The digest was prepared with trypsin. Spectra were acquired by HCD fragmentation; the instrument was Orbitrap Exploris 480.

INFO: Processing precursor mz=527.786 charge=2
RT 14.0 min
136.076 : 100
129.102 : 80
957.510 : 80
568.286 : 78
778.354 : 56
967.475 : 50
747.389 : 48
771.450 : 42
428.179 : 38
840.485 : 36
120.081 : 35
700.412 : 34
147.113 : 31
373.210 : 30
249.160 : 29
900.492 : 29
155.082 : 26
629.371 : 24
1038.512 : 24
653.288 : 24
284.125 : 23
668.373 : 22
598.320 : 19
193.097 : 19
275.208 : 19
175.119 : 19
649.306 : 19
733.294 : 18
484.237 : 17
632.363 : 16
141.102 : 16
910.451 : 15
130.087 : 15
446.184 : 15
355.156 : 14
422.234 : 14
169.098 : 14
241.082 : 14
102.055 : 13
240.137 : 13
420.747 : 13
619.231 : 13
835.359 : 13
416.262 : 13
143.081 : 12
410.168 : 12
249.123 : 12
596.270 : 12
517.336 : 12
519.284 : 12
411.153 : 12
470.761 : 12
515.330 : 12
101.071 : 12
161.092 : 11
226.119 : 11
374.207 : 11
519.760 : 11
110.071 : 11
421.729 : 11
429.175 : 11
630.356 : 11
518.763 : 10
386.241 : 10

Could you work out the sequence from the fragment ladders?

The 2+ precursor ion, m/z 527.786, has neutral mass 1053.557 Da.

Start at 19.018 (water plus a proton) and follow the y series from the C-terminus:
y1 175.119: +156.101 = R
y3 416.262: +241.143 = possibly L/I + Q
y4 515.330: +99.068 = V
y5 629.371: +114.041 = N
y6 700.412: +71.041 = A
y7 771.450: +71.038 = A
y8 900.492: +129.042 = E
y9 957.510: +57.018 = G
Delta mass, final y ion to intact peptide (MH+): 97.05 = P

Starting from a proton (1.007), the b series reads from the N-terminus:
b2 155.082: +154.075 = possibly G + P
b3 284.125: +129.043 = E
b4 355.156: +71.031 = A

Sequence with mass gaps: PGEAANV<241.143>R.

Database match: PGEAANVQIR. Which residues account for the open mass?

241.143 = QI (calculated 241.143)
Total: 1053.557 Da calculated, 1053.557 Da from the precursor.

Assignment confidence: 99%
Peak identities: imm. Q at 101.071; imm. E at 102.055; b2 at 155.082; y1 at 175.119; b3 at 284.125; b4 at 355.156; y3 at 416.262; y4 at 515.330; y5 at 629.371; y6 at 700.412; y7 at 771.450; y8 at 900.492; y9 at 957.510